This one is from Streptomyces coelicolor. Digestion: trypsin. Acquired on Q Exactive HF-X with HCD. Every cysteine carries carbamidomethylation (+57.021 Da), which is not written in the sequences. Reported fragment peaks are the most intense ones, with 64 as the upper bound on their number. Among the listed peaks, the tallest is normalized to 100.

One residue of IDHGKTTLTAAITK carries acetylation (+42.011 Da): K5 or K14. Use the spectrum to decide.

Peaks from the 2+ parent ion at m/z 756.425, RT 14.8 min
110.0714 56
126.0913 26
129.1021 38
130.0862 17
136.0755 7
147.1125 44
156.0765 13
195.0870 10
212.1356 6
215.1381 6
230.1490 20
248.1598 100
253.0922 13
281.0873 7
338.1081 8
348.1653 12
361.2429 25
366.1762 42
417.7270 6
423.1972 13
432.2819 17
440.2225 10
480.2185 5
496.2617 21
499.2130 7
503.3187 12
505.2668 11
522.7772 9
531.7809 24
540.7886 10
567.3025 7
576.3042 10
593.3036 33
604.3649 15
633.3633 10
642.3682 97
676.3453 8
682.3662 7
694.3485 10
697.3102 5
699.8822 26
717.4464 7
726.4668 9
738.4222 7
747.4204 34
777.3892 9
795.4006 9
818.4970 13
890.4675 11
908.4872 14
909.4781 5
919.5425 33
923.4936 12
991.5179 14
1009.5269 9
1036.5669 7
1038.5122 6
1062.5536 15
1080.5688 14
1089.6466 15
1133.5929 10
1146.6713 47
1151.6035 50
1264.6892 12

It sits on K5: IDHGK[Acetyl]TTLTAAITK. The site that agrees with y1 at 147.1125, y2 at 248.1598 and b11 at 1151.6035 is K5 and not K14.

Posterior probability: 99%
Interpreted peaks:
imm. H: 110.07
imm. K(ac)-NH3: 126.09
y1-H2O: 129.10
y1-NH3: 130.09
y1: 147.11
int(HG): 195.09
int(TL): 215.14
y2-H2O: 230.15
y2: 248.16
int(DH): 253.09
b3-H2O: 348.17
y3: 361.24
b3: 366.18
b4: 423.20
y4: 432.28
int(DHGK[Acetyl]): 480.22
b9-H2O 2+: 496.26
y5: 503.32
b9 2+: 505.27
b10-H2O 2+: 531.78
b10 2+: 540.79
b11-H2O 2+: 567.30
b11 2+: 576.30
b5: 593.30
y6: 604.36
y12-H2O 2+: 633.36
y12 2+: 642.37
b6-H2O: 676.35
b6: 694.35
y13 2+: 699.88
y7: 717.45
precursor-H2O 2+: 747.42
b7-H2O: 777.39
b7: 795.40
y8: 818.50
b8-H2O: 890.47
b8: 908.49
y9: 919.54
b9-H2O: 991.52
b9: 1009.53
b10-H2O: 1062.55
b10: 1080.57
y10: 1089.65
b11-H2O: 1133.59
y11: 1146.67
b11: 1151.60
b12: 1264.69